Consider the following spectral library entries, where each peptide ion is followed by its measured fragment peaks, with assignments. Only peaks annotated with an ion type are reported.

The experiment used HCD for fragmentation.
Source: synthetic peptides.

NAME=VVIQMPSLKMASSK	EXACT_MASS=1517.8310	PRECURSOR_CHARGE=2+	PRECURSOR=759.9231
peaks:
129.10 : 10 = y1-H2O+ / 147.11 : 6 = y1+ / 171.15 : 8 = a2+ / 199.14 : 24 = b2+ / 234.14 : 4 = y2+
312.23 : 11 = b3+ / 321.18 : 5 = y3+ / 341.22 : 3 = VIQ internal / 373.19 : 6 = IQM internal / 472.25 : 7 = VIQM internal
523.25 : 3 = y5+ / 571.32 : 31 = b5+ / 595.80 : 4 = y11-NH3++ / 604.31 : 22 = y11++ / 651.35 : 5 = y6+
660.85 : 93 = y12++ / 710.38 : 9 = y13++ / 738.39 : 15 = b7-NH3+ / 948.52 : 100 = y9+ / 1079.56 : 31 = y10+
1190.60 : 7 = y11-NH3+ / 1207.62 : 21 = y11+ / 1320.70 : 11 = y12+
$$$$
Confidence: firm, 99%